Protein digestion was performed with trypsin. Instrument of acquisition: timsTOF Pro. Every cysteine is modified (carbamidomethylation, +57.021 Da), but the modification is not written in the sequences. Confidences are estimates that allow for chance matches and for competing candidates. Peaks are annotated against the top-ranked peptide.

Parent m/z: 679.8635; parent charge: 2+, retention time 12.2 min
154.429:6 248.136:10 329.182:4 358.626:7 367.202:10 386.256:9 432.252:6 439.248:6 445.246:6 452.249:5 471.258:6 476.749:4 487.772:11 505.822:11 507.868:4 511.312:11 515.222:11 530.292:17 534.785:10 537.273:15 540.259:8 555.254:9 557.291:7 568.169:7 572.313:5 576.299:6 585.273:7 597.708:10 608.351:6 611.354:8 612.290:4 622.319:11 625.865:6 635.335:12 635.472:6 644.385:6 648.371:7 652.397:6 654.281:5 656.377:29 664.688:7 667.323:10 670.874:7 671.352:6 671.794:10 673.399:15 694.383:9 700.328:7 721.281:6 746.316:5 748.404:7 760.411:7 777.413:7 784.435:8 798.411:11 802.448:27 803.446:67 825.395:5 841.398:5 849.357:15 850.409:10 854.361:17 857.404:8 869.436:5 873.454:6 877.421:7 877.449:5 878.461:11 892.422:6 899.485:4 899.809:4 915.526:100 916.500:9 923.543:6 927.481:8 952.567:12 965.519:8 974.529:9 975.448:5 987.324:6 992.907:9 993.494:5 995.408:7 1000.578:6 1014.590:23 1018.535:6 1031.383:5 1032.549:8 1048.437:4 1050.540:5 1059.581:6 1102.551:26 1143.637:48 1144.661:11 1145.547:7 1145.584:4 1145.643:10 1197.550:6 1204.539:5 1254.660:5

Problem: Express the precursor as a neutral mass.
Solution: Mass (neutral) 1357.712 Da, computed as (m/z − 1.00728) × 2.

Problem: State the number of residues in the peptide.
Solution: Residues: 12.

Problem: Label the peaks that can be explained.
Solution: 432.252 is y4 | 673.399 is y6 +QL | 802.448 is y7 +E | 915.526 is y8 +L | 1014.590 is y9 +V | 1143.637 is y10 +E | 572.313 is y10^2 | 557.291 is b5 | 927.481 is b8 +EQL | 656.377 is y6-NH3 | 784.435 is y7-H2O | 1254.660 is y11-NH3 | 540.259 is b5-NH3 | 899.485 is a8 | 670.874 is precursor-H2O^2 | 671.352 is precursor-NH3^2

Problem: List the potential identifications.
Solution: SQEVLEQLIGSR - confident, 99%